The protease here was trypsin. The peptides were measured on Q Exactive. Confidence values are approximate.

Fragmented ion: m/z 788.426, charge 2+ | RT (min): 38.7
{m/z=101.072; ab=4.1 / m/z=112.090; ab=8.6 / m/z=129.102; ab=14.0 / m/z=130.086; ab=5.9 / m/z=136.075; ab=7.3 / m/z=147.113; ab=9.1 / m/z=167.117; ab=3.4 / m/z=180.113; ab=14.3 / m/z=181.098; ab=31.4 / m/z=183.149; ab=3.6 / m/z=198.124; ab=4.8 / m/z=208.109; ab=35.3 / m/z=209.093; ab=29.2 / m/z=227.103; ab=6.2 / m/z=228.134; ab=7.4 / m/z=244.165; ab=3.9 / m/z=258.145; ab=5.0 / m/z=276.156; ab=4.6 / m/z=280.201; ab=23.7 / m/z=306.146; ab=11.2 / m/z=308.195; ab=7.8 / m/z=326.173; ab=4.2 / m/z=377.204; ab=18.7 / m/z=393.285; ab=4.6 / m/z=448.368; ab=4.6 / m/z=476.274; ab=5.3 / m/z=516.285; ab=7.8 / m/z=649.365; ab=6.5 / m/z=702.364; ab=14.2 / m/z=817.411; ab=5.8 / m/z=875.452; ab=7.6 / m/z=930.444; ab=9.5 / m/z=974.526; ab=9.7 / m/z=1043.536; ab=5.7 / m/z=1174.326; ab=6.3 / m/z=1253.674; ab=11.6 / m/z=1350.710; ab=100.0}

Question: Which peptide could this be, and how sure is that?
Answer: QPPPLINNPEVTEK 0.99

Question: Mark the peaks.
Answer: 147.113 [y1], 276.156 [y2], 377.204 [y3], 476.274 [y4], 702.364 [y6], 930.444 [y8], 1043.536 [y9], 1253.674 [y11], 1350.710 [y12], 129.102 [y1-H2O], 130.086 [y1-NH3], 258.145 [y2-H2O], 208.109 [b2-H2O], 209.093 [b2-NH3], 306.146 [b3-NH3], 516.285 [b5-NH3], 101.072 [a1], 198.124 [a2], 227.103 [int(PE)], 228.134 [int(IN)], 308.195 [int(PPL)], 326.173 [int(PEV)], 649.365 [int(PPLINN)]